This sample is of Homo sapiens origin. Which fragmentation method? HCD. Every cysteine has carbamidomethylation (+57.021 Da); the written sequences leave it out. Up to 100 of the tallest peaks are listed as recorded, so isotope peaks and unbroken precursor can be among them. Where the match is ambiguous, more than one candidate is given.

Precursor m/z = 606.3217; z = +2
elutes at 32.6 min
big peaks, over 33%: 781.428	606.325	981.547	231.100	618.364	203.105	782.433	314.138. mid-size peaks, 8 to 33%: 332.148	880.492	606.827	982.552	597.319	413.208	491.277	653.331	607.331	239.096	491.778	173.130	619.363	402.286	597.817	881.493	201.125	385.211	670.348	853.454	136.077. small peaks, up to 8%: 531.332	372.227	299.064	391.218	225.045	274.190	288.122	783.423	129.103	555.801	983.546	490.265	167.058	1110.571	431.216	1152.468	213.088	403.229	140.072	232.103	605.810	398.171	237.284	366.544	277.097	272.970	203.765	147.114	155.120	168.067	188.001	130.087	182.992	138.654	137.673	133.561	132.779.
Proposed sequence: TETVYSEVRK
ID confidence: 99%
Mods: none; Molecular formula: C52H86N14O19; Calculated mass: 1210.6194 Da; Explained intensity: 85%; Organism: Homo sapiens
Fragment assignments:
129.103  y1-H2O
130.087  y1-NH3
136.077  imm Y
147.114  y1
173.130  int TV-CO
201.125  int TV
203.105  a2
213.088  b2-H2O
231.100  b2
232.103  b2 isotope
314.138  b3-H2O
332.148  b3
391.218  y6++
402.286  y3
413.208  b4-H2O
431.216  b4
491.277  y8++
491.778  y8++ isotope
531.332  y4
555.801  y9++
597.319  precursor-H2O++
597.817  precursor-H2O++ isotope
606.325  precursor++
606.827  precursor++ isotope
607.331  precursor++ 2nd isotope
618.364  y5
619.363  y5 isotope
781.428  y6
782.433  y6 isotope
880.492  y7
881.493  y7 isotope
981.547  y8
982.552  y8 isotope